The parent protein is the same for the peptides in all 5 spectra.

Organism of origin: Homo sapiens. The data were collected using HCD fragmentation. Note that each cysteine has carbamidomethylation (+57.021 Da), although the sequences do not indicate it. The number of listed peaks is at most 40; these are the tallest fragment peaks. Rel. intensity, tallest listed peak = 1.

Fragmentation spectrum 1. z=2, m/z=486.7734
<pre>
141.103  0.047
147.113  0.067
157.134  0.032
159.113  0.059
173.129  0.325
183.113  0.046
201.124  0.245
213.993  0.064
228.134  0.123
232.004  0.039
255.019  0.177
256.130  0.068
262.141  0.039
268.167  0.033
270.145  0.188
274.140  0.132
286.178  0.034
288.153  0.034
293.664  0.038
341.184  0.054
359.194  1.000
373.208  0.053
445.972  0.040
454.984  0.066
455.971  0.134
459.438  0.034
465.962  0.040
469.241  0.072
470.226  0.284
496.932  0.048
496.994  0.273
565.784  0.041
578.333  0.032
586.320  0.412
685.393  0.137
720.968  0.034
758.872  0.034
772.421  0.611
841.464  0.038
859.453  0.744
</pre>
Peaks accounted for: 147.113: y1 | 262.141: y2 | 359.194: y3 | 586.320: y5 | 293.664: y5++ | 685.393: y6 | 772.421: y7 | 859.453: y8 | 201.124: b2 | 288.153: b3 | 341.184: y3-H2O | 469.241: y4-H2O | 470.226: y4-NH3 | 183.113: b2-H2O | 270.145: b3-H2O | 173.129: a2 | 228.134: internal-VQ | 256.130: internal-SSV-H2O | 268.167: internal-SVV-H2O | 274.140: internal-SSV | 286.178: internal-SVV | 373.208: internal-SSVV
Proposed peptides:
1. ISSVVQPDK (confidence 99%)

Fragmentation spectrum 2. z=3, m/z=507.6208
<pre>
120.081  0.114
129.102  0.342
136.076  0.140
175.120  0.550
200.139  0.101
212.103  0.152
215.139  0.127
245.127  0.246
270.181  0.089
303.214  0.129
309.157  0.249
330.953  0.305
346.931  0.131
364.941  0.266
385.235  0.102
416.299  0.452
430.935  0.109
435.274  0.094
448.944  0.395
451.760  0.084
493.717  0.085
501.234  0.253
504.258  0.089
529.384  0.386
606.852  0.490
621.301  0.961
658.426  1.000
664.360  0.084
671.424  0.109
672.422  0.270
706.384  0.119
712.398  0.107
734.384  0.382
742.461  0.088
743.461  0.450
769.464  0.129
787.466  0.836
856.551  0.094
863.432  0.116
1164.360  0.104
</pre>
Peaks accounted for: 175.120: y1 | 303.214: y2 | 416.299: y3 | 529.384: y4 | 658.426: y5 | 787.466: y6 | 606.852: y10++ | 712.398: y12++ | 309.157: b3 | 621.301: b6 | 734.384: b7 | 863.432: b8 | 200.139: y3-NH3++ | 769.464: y6-H2O | 385.235: y6-H2O++ | 212.103: internal-PN
Proposed peptides:
1. PPNPTNIEEILKR (confidence 99%)

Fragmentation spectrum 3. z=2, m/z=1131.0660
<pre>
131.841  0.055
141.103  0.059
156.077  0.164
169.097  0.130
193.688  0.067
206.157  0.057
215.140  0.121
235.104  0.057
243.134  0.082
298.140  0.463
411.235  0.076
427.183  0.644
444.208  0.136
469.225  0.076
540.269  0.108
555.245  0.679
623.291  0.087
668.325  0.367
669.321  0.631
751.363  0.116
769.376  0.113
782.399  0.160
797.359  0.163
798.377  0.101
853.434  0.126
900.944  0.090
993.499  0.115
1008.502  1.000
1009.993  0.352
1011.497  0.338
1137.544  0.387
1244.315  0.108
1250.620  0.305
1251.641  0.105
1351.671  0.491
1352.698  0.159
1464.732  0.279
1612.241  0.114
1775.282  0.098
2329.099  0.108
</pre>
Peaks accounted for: 156.077: y1 | 411.235: y4 | 782.399: y7 | 1008.502: y9 | 1137.544: y10 | 1250.620: y11 | 1351.671: y12 | 1464.732: y13 | 1009.993: y18++ | 243.134: b2 | 540.269: b5 | 669.321: b6 | 797.359: b7 | 1011.497: b9 | 993.499: b9-H2O | 215.140: a2 | 769.376: a7 | 141.103: internal-PA-CO | 169.097: internal-PA | 298.140: internal-PAE | 427.183: internal-PAEE | 469.225: internal-LEPE | 668.325: internal-PAEEQI
Proposed peptides:
1. EIPAEEQITLEPELEEALAH (confidence 99%)

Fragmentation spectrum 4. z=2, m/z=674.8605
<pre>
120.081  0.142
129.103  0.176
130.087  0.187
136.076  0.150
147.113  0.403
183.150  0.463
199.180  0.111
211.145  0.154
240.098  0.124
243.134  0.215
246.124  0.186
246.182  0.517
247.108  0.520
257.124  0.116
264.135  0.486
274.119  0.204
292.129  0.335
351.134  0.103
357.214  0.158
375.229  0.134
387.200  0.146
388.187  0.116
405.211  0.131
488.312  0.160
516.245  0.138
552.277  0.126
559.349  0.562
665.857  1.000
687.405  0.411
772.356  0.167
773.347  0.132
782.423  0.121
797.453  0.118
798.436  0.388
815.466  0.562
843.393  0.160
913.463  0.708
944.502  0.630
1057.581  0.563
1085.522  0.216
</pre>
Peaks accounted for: 147.113: y1 | 246.182: y2 | 375.229: y3 | 488.312: y4 | 559.349: y5 | 687.405: y6 | 815.466: y7 | 944.502: y8 | 1057.581: y9 | 292.129: b2 | 405.211: b3 | 129.103: y1-H2O | 130.087: y1-NH3 | 357.214: y3-H2O | 797.453: y7-H2O | 798.436: y7-NH3 | 274.119: b2-H2O | 387.200: b3-H2O | 388.187: b3-NH3 | 516.245: b4-H2O | 772.356: b6-H2O | 773.347: b6-NH3 | 843.393: b7-H2O | 1085.522: b9-H2O | 264.135: a2 | 665.857: parent-H2O++ | 243.134: internal-LE | 257.124: internal-QQ | 136.076: immonium Y
Proposed peptides:
1. QYLEQQALEVK (confidence 99%)

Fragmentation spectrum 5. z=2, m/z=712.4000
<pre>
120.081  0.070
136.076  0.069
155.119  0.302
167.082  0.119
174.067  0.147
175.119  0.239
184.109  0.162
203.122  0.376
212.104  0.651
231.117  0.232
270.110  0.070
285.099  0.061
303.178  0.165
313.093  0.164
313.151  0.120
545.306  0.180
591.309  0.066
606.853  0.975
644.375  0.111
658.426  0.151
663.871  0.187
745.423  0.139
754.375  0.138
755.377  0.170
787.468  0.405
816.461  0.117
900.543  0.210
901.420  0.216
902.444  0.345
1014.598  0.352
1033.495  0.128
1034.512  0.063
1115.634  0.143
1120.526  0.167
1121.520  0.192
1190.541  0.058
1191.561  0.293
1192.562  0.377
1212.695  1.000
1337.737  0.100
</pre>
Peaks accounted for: 175.119: y1 | 658.426: y5 | 787.468: y6 | 900.543: y7 | 1014.598: y8 | 1115.634: y9 | 1212.695: y10 | 606.853: y10++ | 663.871: y11++ | 212.104: b2 | 184.109: a2 | 313.151: internal-NPT
Proposed peptides:
1. PNPTNIEEILKR (confidence 99%)

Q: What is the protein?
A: Tropomodulin-4 (TMOD4, Q9NZQ9).

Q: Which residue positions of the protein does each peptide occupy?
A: QYLEQQALEVK (70-80), EIPAEEQITLEPELEEALAH (103-122), ISSVVQPDK (161-169), PPNPTNIEEILKR (177-189), PNPTNIEEILKR (178-189).

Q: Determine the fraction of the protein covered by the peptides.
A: The sequence coverage is 53 of 345 residues, equal to 15%.